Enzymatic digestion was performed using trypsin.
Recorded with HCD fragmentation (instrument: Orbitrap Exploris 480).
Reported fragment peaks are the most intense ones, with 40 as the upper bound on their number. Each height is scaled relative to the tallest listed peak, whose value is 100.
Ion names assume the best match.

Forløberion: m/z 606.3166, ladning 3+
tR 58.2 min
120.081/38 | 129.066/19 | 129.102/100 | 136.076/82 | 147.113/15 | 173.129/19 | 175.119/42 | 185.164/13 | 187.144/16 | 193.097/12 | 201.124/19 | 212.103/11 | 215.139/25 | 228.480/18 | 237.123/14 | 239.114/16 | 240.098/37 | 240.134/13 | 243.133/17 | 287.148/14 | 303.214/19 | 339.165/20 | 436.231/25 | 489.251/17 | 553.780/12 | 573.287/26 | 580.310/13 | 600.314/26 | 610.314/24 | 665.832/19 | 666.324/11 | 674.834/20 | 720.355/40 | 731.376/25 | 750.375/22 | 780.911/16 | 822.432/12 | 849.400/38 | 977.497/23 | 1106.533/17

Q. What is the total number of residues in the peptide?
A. The peptide is 14 residues long.

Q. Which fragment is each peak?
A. [(120.081, "immonium F"), (175.119, "y1"), (215.139, "int. LE-CO"), (239.114, "b2-H2O"), (240.098, "b2-NH3"), (243.133, "int. LE"), (287.148, "y4^2"), (339.165, "b3-NH3"), (436.231, "y3"), (489.251, "y7^2"), (573.287, "y4"), (580.310, "b5-H2O"), (600.314, "parent-H2O^3"), (610.314, "y9^2"), (665.832, "y10-H2O^2"), (666.324, "y10-NH3^2"), (674.834, "y10^2"), (720.355, "y5"), (731.376, "y11^2"), (780.911, "y12^2"), (822.432, "b7-H2O"), (849.400, "y6"), (977.497, "y7"), (1106.533, "y8")]

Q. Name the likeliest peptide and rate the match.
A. QQVLELEKEFHFNR - very high